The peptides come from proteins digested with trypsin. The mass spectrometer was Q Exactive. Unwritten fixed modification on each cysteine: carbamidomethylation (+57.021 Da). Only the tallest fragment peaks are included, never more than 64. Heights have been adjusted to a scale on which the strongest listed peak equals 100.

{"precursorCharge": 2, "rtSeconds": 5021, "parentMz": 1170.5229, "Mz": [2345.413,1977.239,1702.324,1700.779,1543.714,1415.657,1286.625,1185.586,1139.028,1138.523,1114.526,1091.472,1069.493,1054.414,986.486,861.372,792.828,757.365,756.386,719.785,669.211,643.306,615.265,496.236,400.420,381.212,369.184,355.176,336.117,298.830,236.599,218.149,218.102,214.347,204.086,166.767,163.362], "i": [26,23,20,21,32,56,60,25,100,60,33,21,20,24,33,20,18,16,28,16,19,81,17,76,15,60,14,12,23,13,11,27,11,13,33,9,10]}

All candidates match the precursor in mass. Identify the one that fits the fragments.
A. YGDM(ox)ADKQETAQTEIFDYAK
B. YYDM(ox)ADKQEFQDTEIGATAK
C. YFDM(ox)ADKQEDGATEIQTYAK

YGDM(ox)ADKQETAQTEIFDYAK, candidate A.

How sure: 99%
Peak annotations:
prec-CH4SO++ isotope 1139.028
y5 643.306
y4 496.236
y11 1286.625
y3 381.212
prec-CH4SO++ 1138.523
y12 1415.657
y9 1114.526
y8 986.486
y13 1543.714
y6 756.386
y2 218.149
y10 1185.586
b9 1054.414
b3 336.117
b8-CH4SO 861.372
b6 669.211
b14++ 792.828
b13-NH3++ 719.785